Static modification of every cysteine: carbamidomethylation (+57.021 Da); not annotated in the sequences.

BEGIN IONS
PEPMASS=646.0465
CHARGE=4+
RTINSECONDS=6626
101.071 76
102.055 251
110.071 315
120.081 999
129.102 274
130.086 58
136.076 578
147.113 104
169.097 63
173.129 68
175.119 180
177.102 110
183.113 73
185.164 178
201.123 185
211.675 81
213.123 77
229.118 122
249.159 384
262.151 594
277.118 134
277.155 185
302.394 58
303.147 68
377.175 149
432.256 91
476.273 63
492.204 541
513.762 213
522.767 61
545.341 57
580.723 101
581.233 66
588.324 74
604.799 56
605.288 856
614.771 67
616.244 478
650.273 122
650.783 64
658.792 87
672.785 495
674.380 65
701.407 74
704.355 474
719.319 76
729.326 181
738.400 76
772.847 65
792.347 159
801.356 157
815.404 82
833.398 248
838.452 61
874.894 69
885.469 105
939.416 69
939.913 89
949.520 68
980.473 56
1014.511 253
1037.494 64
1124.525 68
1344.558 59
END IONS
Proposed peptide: AKESHCSCAEALLSGFEVIDDSR (0.99)
Modifications: only the fixed ones
Molecular formula: C106H169N31O40S2
Monoisotopic mass: 2580.1585 Da
Matched intensity: 65%
Bonds covered: 13 of 22
Precursor neutral mass: 2580.157 Da
Residues the ladder does not order: A1-E10
Explained peaks: E immonium 102.055; H immonium 110.071; F immonium 120.081; int LS-CO 173.129; y1+ 175.119; b2-NH3+ 183.113; int LS 201.123; int EV 229.118; y2+ 262.151; int FE 277.118; y5++ 303.147; y3+ 377.175; y4+ 492.204; b10++ 580.723; b10++ iso1 581.233; y5+ 605.288; b11++ 616.244; b12++ 672.785; y6+ 704.355; b13++ 729.326; b14++ 772.847; b15-H2O++ 792.347; b15++ 801.356; y7+ 833.398; b16++ 874.894; b17++ 939.416; b17++ iso1 939.913; y8+ 980.473; y9+ 1037.494; y10+ 1124.525; b12+ 1344.558

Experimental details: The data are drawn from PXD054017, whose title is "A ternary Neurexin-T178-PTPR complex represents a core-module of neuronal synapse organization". The study's record names Mus musculus and Rattus norvegicus. Brain or neuron membrane fractions solubilized in CL-91, affinity-purified, run briefly on SDS-PAGE, lanes cut in two sections, in-gel trypsin digest; nanoLC C18, acetic acid/acetonitrile gradient, Orbitrap Elite (CID top10) or Q Exactive HF-X (HCD top25), positive mode. Conditions of this sample: material: brain membrane fraction; treatment: none (input membranes); method: Q Exactive HF-X, HCD top25. The proteins had been digested by trypsin. Fragmentation used: HCD.